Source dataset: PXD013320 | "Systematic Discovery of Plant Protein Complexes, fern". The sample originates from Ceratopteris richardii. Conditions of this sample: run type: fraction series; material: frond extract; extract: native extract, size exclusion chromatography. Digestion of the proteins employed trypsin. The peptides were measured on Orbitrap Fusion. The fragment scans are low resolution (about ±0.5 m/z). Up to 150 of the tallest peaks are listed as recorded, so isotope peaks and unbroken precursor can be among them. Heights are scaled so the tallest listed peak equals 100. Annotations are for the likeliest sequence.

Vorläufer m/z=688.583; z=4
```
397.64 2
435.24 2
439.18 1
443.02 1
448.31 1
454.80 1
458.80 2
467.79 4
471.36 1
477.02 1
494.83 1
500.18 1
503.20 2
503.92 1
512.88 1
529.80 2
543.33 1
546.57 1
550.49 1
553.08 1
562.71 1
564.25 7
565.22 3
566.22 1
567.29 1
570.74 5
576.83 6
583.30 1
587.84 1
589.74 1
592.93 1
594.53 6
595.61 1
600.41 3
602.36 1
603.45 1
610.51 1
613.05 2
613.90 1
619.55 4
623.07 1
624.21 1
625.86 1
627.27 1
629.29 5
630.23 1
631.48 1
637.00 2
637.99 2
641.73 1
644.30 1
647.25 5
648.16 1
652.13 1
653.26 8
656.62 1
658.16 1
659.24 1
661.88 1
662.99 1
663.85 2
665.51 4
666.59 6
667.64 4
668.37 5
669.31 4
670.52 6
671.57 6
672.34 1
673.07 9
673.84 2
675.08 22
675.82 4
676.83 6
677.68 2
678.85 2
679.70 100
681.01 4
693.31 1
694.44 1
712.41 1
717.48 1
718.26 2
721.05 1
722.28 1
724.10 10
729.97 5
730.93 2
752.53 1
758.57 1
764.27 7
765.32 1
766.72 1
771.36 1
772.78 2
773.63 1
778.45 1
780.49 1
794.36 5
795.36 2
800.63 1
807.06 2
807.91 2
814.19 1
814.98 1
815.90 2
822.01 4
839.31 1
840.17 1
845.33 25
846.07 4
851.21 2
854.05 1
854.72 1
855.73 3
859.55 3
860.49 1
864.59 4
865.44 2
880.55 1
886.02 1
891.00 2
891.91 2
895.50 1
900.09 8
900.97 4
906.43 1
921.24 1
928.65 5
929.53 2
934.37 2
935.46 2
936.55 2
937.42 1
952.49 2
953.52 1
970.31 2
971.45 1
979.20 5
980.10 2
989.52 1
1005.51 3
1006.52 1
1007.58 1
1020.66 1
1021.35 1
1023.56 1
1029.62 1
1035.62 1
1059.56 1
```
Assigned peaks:
  564.25 y4+
  794.36 y6+ +TE
  952.49 y8+ +GT
  900.09 b17++
  845.33 y23-H2O+++
  724.10 b21-NH3+++ or b21-H2O+++
  565.22 y4+ iso1
  795.36 y6+ iso1
  953.52 y8+ iso1
Proposed sequence: AQNETGEIKGHYLNATAGTTEEM(+15.99)LR via the M+1 peak, 0.98
Chemical formula: C114H184N34O43S; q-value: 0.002; Measured neutral mass: 2750.303 Da (M+1 peak)